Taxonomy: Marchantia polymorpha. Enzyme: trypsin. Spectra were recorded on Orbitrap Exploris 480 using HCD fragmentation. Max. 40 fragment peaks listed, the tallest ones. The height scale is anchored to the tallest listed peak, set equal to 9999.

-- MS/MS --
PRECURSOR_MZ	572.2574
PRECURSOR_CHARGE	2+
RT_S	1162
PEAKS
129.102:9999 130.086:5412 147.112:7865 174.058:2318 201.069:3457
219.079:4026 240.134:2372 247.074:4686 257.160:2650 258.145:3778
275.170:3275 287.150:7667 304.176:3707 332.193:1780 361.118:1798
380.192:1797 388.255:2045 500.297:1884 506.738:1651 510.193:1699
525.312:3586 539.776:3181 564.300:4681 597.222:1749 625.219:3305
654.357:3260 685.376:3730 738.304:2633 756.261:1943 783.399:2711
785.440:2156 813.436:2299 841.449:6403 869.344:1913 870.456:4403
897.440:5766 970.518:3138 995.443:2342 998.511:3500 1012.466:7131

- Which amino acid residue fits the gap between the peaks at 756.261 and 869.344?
  Delta = 113.083; match: leucine or isoleucine (L/I) (residue mass 113.084).

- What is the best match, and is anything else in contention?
  MDNEEHLQK
Confidence: 0.99

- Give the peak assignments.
  129.102: y1-H2O, 147.112: y1, 1012.466: y8, 897.440: y7, 130.086: y1-NH3, 247.074: b2, 219.079: a2, 258.145: y2-NH3, 525.312: y4, 275.170: y2, 654.357: y5, 783.399: y6, 257.160: y2-H2O, 995.443: y8-NH3, 388.255: y3, 756.261: b6, 869.344: b7, 361.118: b3, 380.192: int(EHL), 510.193: int(NEEH), 506.738: y8++
Likely interfering peptide: FRPVGQQGQK (2+), giving 304.176: b2, 332.193: y3, 500.297: b4, 685.376: b6, 813.436: b7, 841.449: y8, 870.456: b8, 998.511: b9